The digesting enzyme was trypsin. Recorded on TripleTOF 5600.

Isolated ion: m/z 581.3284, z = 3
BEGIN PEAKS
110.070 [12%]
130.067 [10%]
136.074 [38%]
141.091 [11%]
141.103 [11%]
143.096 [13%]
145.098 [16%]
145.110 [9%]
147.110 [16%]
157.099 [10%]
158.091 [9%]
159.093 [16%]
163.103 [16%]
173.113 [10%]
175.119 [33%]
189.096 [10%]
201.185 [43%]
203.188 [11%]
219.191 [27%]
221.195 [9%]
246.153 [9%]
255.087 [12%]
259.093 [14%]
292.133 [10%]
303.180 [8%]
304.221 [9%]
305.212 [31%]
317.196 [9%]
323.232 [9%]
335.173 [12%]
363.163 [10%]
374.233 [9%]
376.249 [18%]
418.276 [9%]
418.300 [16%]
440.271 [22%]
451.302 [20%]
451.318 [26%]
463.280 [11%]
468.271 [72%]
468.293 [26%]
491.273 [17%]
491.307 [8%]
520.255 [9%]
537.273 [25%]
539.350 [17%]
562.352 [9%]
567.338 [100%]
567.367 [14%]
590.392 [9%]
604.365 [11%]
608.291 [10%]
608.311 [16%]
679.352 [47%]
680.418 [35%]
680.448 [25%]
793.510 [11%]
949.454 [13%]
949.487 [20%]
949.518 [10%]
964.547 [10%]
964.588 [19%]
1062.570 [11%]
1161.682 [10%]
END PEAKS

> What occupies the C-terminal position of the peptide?
It is arginine (R).

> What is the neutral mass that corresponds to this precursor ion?
1740.963 Da = 3 × (m/z − 1.00728).

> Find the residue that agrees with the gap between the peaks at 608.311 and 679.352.
A residue mass of 71.037, that of alanine (A), matches the observed gap of 71.041.

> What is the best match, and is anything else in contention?
[iTRAQ8plex]-YVILGGGVAAGYAAR 99%

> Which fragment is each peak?
136.07 (immonium Y) | 158.09 (y1-NH3+) | 175.12 (y1+) | 246.15 (y2+) | 305.21 (cleaved tag) | 317.20 (y3+) | 363.16 (internal-AAGY) | 468.27 (b1+) | 520.26 (y5-NH3+) | 537.27 (y5+) | 539.35 (a2+) | 567.34 (b2+) | 608.31 (y6+) | 679.35 (y7+) | 680.42 (b3+) | 793.51 (b4+) | 949.49 (y11+) | 964.59 (b7+) | 1062.57 (y12+)

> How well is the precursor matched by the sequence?
The calculated value is m/z 581.3349, and the resulting error is -11.2 ppm.